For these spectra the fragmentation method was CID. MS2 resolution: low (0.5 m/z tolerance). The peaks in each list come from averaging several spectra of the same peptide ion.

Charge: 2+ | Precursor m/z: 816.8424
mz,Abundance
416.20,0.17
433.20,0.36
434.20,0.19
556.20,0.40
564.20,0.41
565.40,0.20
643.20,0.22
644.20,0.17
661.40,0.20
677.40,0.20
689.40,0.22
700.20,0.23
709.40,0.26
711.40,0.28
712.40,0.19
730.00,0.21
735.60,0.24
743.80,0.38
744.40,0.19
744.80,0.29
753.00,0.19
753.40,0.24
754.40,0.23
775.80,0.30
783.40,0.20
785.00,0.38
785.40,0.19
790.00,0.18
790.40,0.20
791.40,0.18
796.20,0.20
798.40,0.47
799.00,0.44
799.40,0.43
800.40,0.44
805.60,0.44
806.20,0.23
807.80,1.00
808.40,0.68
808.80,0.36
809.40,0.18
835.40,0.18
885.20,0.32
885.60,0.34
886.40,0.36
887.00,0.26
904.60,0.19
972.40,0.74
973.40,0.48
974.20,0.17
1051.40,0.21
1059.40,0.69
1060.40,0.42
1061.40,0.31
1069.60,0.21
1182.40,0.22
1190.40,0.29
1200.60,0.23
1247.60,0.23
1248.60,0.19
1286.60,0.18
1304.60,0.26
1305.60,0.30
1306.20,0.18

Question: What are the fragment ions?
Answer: y5 = 433.20, y6 = 564.20, y7 = 711.40, y8 = 798.40, y9 = 885.20, y10 = 972.40, y11 = 1059.40, y12 = 1190.40, y13 = 1247.60, y14 = 1304.60, y15++ = 709.40, y16++ = 753.00, b8 = 661.40, b10 = 835.40, b13 = 1200.60, y5-NH3 = 416.20, b7-H2O = 556.20, b8-H2O = 643.20, b12-H2O = 1051.40, b13-H2O = 1182.40, prec-H2O++ = 807.80, y10 isotope = 973.40, y11 isotope = 1060.40, y13 isotope = 1248.60

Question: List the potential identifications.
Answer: GASLGGMSSSSM(ox)MGGGSR, probability 98%

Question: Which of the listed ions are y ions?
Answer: y5, y6, y7, y8, y9, y10, y11, y12, y13, y14, y15 and y16.